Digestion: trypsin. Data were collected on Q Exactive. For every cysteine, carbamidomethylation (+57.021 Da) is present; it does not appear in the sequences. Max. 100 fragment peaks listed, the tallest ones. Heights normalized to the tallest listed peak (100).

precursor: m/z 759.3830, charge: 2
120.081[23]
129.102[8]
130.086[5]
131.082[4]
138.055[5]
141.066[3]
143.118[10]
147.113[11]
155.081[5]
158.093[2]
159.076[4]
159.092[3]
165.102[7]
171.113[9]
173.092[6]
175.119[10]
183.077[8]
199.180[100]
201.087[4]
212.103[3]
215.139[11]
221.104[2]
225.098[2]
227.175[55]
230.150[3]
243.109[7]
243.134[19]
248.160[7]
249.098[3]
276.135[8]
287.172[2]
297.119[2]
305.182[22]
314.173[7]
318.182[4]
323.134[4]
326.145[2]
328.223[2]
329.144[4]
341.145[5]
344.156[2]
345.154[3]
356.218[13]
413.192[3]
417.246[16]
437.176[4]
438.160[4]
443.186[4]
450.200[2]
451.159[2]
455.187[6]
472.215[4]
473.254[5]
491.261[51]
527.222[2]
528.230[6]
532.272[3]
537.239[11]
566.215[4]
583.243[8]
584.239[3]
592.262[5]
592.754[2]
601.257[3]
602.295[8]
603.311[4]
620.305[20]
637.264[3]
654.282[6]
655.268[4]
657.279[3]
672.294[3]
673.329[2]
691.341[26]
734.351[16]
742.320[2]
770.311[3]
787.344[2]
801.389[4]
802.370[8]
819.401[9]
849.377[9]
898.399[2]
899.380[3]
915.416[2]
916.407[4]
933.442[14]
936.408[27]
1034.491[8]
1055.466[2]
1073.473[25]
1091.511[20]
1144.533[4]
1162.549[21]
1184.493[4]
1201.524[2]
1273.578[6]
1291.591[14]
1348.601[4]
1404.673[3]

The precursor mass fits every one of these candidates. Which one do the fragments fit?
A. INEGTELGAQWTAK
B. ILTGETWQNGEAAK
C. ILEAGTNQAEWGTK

ILEAGTNQAEWGTK, labeled C. b and y ions matched in the spectrum: 2 for A, 5 for B and 15 for C.

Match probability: 99%
Interpreted peaks: 147.113 (y(1)) | 248.160 (y(2)) | 305.182 (y(3)) | 491.261 (y(4)) | 620.305 (y(5)) | 691.341 (y(6)) | 819.401 (y(7)) | 933.442 (y(8)) | 1034.491 (y(9)) | 1091.511 (y(10)) | 1162.549 (y(11)) | 1291.591 (y(12)) | 1404.673 (y(13)) | 227.175 (b(2)) | 356.218 (b(3)) | 129.102 (y(1)-18) | 130.086 (y(1)-17) | 230.150 (y(2)-18) | 287.172 (y(3)-18) | 473.254 (y(4)-18) | 602.295 (y(5)-18) | 673.329 (y(6)-18) | 801.389 (y(7)-18) | 802.370 (y(7)-17) | 916.407 (y(8)-17) | 1144.533 (y(11)-18) | 1273.578 (y(12)-18) | 199.180 (a(2)) | 328.223 (a(3)) | 131.082 (internal-GT-28) | 141.066 (internal-GT-18) | 159.076 (internal-GT) | 173.092 (internal-EA-28) | 183.077 (internal-EA-18) | 201.087 (internal-EA) | 215.139 (internal-LE-28) | 243.109 (internal-NQ) | 243.134 (internal-LE) | 314.173 (internal-LEA) | 326.145 (internal-TNQ-18) | 329.144 (internal-QAE) | 344.156 (internal-TNQ) | 345.154 (internal-WGT) | 443.186 (internal-NQAE) | 159.092 (immonium W)
Likely co-fragmented peptide: AVFQHSDMADLER, 2+, precursor 759.85. Ions: 171.113 (b(2)) | 175.119 (y(1)) | 318.182 (b(3)) | 417.246 (y(3)) | 532.272 (y(4)) | 603.311 (y(5)) | 734.351 (y(6)) | 849.377 (y(7)) | 936.408 (y(8)) | 1073.473 (y(9)) | 1201.524 (y(10)) | 1348.601 (y(11))